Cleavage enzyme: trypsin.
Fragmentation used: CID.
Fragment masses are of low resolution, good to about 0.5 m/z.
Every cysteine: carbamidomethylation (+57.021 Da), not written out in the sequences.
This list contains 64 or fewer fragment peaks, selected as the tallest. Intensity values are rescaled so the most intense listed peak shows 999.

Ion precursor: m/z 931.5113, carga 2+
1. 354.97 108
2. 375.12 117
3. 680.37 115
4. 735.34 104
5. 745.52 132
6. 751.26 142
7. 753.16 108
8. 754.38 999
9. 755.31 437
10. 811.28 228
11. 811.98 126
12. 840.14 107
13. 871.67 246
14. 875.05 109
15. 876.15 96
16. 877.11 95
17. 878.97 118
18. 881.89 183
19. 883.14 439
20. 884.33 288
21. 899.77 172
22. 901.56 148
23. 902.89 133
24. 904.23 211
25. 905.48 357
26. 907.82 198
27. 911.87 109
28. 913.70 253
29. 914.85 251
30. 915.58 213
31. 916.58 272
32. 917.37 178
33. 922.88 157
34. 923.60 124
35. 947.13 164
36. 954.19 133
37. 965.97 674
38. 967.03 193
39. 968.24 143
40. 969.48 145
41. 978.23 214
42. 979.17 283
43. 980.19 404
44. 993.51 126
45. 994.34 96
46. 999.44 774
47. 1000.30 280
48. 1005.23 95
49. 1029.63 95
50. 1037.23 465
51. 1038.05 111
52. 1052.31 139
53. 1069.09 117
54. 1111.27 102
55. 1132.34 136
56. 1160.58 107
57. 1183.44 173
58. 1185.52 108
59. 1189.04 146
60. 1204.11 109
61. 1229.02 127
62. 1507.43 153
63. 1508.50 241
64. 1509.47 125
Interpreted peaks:
375.12 y(3) +SIR
883.14 y(8)
954.19 y(9) +A
1183.44 y(11) +DN
1507.43 y(14) +PNL
754.38 y(14)²⁺
875.05 y(16)²⁺ +QI
354.97 b(3) +(+42.01)-AQI
979.17 b(9)
884.33 y(8) 13C
Match: (+42.01)-AQIPNLDNAPINLASIR, 50%; else (+42.01)-AQIPNLDNAPINLASLR, 50%
These differ only by I and L, which have the same mass.
Precursor neutral mass: 1861.008 Da